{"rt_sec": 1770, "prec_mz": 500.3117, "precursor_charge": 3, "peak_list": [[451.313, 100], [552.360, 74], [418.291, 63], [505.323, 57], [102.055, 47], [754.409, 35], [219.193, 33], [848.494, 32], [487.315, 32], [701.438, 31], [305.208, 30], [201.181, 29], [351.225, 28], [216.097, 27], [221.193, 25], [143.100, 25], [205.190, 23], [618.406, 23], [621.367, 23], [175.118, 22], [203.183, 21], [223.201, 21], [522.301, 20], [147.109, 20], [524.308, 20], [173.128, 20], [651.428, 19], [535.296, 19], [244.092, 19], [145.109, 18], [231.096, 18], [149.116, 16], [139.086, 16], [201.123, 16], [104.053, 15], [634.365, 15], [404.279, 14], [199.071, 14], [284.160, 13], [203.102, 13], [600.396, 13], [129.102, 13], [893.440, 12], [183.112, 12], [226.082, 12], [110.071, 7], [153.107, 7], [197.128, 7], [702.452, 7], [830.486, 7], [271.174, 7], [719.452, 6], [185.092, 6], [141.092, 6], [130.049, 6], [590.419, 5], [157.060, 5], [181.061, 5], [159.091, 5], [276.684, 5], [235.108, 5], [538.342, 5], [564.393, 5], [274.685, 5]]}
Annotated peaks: E immonium (102.055); y2++ (276.684); intact tag (305.208); b1+ (418.291); y1+ (451.313); b2-H2O+ (487.315); b2+ (505.323); y2+ (552.360); b3-H2O+ (600.396); b3+ (618.406); y3+ (651.428); b4-H2O+ (701.438); b4+ (719.452); b5-H2O+ (830.486); b5+ (848.494)
Ranking:
1. [+304.2054]-LSITEVTK[+304.2054] (0.99)
Modifications: an iTRAQ 8-plex tag on the N-terminus and an iTRAQ 8-plex tag on K8; Elemental formula: C53[13C]14H119N15[15N]2O20; Calculated monoisotopic mass: 1497.9228 Da; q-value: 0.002

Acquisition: The protein sample was treated with trypsin for digestion. Mass spectrometer used: Q Exactive.